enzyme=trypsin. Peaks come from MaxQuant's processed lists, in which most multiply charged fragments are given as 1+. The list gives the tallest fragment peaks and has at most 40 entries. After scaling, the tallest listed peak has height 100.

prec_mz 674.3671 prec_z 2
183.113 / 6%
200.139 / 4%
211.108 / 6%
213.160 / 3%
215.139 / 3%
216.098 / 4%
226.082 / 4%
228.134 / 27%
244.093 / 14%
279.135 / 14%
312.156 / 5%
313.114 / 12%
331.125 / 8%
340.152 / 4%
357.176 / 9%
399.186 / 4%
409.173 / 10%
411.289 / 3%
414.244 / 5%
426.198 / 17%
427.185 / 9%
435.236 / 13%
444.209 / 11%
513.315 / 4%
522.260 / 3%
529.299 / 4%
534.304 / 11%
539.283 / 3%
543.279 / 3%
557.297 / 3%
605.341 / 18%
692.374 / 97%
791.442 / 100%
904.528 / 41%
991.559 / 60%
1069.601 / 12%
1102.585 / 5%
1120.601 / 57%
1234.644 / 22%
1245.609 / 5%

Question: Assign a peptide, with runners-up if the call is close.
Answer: {"INESLVSAVRPY": 0.99}

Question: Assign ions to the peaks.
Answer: a2+ = 200.139, b2-NH3+ = 211.108, internal LV = 213.160, internal NE-CO = 216.098, internal NE-H2O = 226.082, b2+ = 228.134, internal NE = 244.093, y2+ = 279.135, internal NES-H2O = 313.114, internal NES = 331.125, b3-NH3+ = 340.152, b3+ = 357.176, internal SAVR = 414.244, b4-H2O+ = 426.198, b4-NH3+ = 427.185, y3+ = 435.236, b4+ = 444.209, a5+ = 529.299, y4+ = 534.304, b5-H2O+ = 539.283, b5+ = 557.297, y5+ = 605.341, y6+ = 692.374, y7+ = 791.442, y8+ = 904.528, y9+ = 991.559, b10+ = 1069.601, y10-H2O+ = 1102.585, y10+ = 1120.601, y11+ = 1234.644

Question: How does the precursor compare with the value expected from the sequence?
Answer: The error is +0.2 ppm relative to the theoretical m/z of 674.3670.

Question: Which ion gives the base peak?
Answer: m/z 791.442 is identified as y7+, representing the last 7 residues (VSAVRPY), charge 1+.